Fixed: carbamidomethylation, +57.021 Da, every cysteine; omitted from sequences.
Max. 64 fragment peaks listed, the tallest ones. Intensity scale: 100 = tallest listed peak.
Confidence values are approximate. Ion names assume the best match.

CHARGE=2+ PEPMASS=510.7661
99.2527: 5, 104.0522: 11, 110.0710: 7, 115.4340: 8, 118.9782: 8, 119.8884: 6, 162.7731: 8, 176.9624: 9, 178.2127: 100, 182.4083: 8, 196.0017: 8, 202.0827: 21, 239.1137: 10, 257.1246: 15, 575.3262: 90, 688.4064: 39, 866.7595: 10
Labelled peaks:
imm. M: 104.0522
b3: 202.0827
y4: 575.3262
y5: 688.4064
Top candidate: GGSMLGTK[GG]R
Confidence in the match: 90%
Competing matches: nothing close
Calculated monoisotopic mass: 1019.5182 Da
Mass error: -0.6 ppm
Intensity explained: 44%
Cleavages seen: 3 of 8
Species: Homo sapiens
Residues the ladder does not order: G1-S3, G6-R9

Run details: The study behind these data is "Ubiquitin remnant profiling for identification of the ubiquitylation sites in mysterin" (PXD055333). The sample originates from Homo sapiens. The protein sample was treated with trypsin for digestion. Note that the data were acquired on Orbitrap Fusion Lumos with HCD fragmentation.